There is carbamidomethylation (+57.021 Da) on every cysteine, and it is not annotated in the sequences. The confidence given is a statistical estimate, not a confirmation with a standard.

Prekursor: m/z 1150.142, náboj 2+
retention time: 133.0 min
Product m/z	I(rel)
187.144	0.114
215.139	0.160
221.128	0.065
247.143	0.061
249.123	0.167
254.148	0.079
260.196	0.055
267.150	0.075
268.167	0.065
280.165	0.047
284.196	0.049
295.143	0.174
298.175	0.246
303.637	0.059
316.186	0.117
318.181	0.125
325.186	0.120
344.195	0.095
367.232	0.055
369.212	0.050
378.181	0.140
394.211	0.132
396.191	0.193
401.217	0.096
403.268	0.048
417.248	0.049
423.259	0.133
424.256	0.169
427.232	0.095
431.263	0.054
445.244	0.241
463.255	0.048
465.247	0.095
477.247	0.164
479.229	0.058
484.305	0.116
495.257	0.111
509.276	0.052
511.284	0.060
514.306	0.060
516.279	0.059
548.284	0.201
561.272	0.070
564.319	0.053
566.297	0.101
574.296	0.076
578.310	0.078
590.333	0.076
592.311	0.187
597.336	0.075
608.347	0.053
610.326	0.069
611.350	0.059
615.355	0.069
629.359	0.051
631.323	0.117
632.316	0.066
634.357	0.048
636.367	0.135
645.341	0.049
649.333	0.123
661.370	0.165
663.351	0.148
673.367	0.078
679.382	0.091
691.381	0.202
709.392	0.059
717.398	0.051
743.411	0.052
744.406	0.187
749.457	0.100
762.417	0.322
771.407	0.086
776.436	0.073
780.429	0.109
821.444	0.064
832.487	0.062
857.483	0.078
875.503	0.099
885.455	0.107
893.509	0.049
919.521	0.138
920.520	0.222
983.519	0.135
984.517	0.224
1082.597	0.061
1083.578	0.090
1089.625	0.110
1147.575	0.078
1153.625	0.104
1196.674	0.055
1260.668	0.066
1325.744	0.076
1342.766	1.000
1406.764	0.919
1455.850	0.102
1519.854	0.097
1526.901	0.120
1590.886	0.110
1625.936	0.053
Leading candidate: TLTFFVALPGVAVSM[Oxidation]LNVYLK, probability 99%
Modifications: oxidation on M15; Chemical formula: C110H175N23O28S; Monoisotopic mass: 2298.2698 Da; Matched intensity: 58%; Bond coverage: 14 of 20; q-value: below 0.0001; Observed mass: 2298.269 Da
Explained peaks: 260.196 = y2; 423.259 = y3; 636.367 = y5; 749.457 = y6; 983.519 = y8; 1082.597 = y9; 1153.625 = y10; 1406.764 = y13; 1519.854 = y14; 1590.886 = y15; 215.139 = b2; 316.186 = b3; 463.255 = b4; 610.326 = b5; 709.392 = b6; 780.429 = b7; 893.509 = b8; 832.487 = y7-CH4SO; 919.521 = y8-CH4SO; 1089.625 = y10-CH4SO; 1342.766 = y13-CH4SO; 1455.850 = y14-CH4SO; 1526.901 = y15-CH4SO; 298.175 = b3-H2O; 445.244 = b4-H2O; 592.311 = b5-H2O; 691.381 = b6-H2O; 762.417 = b7-H2O; 875.503 = b8-H2O; 187.144 = a2; 254.148 = internal-PGV; 268.167 = internal-LPG; 284.196 = internal-VAL; 318.181 = internal-FVA; 325.186 = internal-PGVA; 367.232 = internal-LPGV; 378.181 = internal-TFF-H2O; 394.211 = internal-FFV; 396.191 = internal-TFF; 424.256 = internal-PGVAV; 431.263 = internal-FVAL; 465.247 = internal-FFVA; 495.257 = internal-TFFV; 509.276 = internal-LTFF; 511.284 = internal-PGVAVS

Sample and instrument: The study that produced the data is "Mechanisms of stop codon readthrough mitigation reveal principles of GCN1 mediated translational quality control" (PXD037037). Species listed for the study: Caenorhabditis elegans and Homo sapiens. Digestion protease: trypsin. The peptide ions were fragmented by HCD; the mass spectrometer was Q Exactive HF.